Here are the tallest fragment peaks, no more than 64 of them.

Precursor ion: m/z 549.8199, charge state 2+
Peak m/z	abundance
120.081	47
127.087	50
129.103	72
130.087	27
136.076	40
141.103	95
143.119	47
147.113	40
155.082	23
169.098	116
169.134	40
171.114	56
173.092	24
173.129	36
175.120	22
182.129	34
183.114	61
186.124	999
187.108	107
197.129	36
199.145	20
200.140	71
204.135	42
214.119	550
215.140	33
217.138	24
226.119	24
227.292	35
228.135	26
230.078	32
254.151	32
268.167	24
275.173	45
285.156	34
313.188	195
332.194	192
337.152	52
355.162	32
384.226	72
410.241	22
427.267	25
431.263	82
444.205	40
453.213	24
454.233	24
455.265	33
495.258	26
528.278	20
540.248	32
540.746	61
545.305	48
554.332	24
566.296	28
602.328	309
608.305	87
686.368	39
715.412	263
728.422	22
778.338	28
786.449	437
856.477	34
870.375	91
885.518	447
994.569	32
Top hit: NVVALGNVGAGK (90%)
Modifications: none; Chemical formula: C47H83N15O15; Calculated mass: 1097.6193 Da; Error: +5.4 ppm; Precursor neutral mass: 1097.625 Da; Termini: one end was not made by the enzyme
Peaks accounted for:
* 129.103 = y(1)-H2O
* 130.087 = y(1)-NH3
* 143.119 = int VA-CO
* 147.113 = y(1)
* 171.114 = int VA
* 186.124 = a(2)
* 187.108 = y(2)-NH3
* 199.145 = int VV
* 204.135 = y(2)
* 214.119 = b(2)
* 228.135 = int VGA
* 275.173 = y(3)
* 285.156 = int LGN
* 313.188 = b(3)
* 332.194 = y(4)
* 384.226 = b(4)
* 431.263 = y(5)
* 528.278 = y(6)-NH3
* 545.305 = y(6)
* 554.332 = b(6)
* 602.328 = y(7)
* 715.412 = y(8)
* 786.449 = y(9)
* 885.518 = y(10)

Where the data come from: The sample was prepared from Arabidopsis thaliana. Experimental condition: strain: Col-0; material: seedlings, 7-day-old; extract: streptavidin pull-down of biotinylated proteins, on-bead trypsin digest. The protease used was trypsin. Peptides were fragmented with HCD and the spectra were recorded on Orbitrap Exploris 480.